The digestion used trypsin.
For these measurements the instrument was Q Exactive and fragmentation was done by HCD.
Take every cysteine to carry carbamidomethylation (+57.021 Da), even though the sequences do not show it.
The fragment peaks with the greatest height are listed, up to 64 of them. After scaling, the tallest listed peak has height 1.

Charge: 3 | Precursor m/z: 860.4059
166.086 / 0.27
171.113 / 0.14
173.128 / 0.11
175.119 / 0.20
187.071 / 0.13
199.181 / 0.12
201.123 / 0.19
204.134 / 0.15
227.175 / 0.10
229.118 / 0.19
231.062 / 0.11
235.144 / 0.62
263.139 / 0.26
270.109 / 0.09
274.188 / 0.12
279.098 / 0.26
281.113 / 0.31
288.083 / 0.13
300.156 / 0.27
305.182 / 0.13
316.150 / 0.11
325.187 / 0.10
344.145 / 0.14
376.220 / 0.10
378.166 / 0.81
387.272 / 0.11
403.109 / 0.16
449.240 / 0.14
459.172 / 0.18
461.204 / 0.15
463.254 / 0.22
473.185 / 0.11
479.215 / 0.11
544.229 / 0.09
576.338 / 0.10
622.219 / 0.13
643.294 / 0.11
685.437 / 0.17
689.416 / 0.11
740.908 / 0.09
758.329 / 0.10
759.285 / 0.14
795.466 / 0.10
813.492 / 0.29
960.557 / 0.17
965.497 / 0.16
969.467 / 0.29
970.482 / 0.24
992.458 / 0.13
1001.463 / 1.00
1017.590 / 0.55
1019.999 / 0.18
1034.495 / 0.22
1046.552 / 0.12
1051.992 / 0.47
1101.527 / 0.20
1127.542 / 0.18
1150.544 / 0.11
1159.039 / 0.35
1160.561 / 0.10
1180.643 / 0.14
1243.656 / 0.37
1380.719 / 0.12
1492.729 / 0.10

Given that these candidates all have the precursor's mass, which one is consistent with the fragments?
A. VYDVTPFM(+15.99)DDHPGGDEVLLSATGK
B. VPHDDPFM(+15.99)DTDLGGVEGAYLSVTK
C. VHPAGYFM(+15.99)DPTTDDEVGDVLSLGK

Final answer: A, VYDVTPFM(+15.99)DDHPGGDEVLLSATGK. A count of matched b and y ions gives 14 for A, 1 for B and 1 for C.

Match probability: 0.99
Fragment matches: 173.128 int(VT-CO); 199.181 int(LL-CO); 201.123 int(VT); 204.134 y2+; 227.175 int(LL); 229.118 int(EV); 231.062 int(DD); 235.144 a2+; 263.139 b2+; 279.098 int(YD); 305.182 y3+; 316.150 int(DVT); 344.145 int(DEV); 376.220 y4+; 378.166 b3+; 463.254 y5+; 479.215 int(YDVT); 576.338 y6+; 622.219 int(PFM(+15.99)DD); 689.416 y7+; 969.467 y19-CH4SO++; 992.458 y19-H2O++; 1001.463 y19++; 1019.999 y20-CH4SO++; 1051.992 y20++; 1101.527 y21++; 1159.039 y22++; 1243.656 y13+; 1380.719 y14+